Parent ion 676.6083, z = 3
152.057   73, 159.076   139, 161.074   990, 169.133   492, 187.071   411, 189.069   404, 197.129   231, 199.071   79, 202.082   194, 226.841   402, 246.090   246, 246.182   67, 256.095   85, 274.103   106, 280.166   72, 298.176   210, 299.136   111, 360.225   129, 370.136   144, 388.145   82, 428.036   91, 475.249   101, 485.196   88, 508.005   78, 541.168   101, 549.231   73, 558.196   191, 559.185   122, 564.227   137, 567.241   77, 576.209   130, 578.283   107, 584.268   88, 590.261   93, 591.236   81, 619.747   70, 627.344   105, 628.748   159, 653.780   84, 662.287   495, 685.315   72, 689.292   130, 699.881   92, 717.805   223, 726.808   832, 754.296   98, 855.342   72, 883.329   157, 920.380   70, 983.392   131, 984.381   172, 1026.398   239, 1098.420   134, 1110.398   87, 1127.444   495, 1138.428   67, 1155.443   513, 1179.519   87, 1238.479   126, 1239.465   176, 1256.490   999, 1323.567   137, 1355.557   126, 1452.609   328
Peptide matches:
1. GMGESNPVTGNTC[Glutathione]DNVK (very likely)
Theoretical neutral mass: 2026.8030 Da | Error: +0.0 ppm | Explained intensity: 68% | Cleavages seen: 12 of 16 | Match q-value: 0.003 | Protein: Outer membrane protein A (ompA, P0A911) | Measured neutral mass: 2026.803 Da | Order not fixed by the main ion series: G1-M2, E4-N6, V16-K17
Fragment assignments:
y2	246.182
y3	360.225
y4	475.249
y5	883.329
y6	984.381
y7	1098.420
y8	1155.443
y9	1256.490
y9 2+	628.748
y10	1355.557
y11	1452.609
y11 2+	726.808
y15 2+	920.380
b2	189.069
b3	246.090
b6	576.209
y9-H2O	1238.479
y9-NH3	1239.465
y9-H2O 2+	619.747
y11-H2O 2+	717.805
b6-H2O	558.196
b6-NH3	559.185
a2	161.074
int TG	159.076
int PV-CO	169.133
int GE	187.071
int PV	197.129
int SN	202.082
int GES-H2O	256.095
int GES	274.103
int PVT-H2O	280.166
int PVT	298.176
int SNP	299.136
int GESN	388.145

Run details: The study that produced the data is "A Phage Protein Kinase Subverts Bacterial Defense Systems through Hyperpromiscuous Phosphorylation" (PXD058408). The sample was obtained from Escherichia coli. Digested with trypsin. Fragmented by HCD.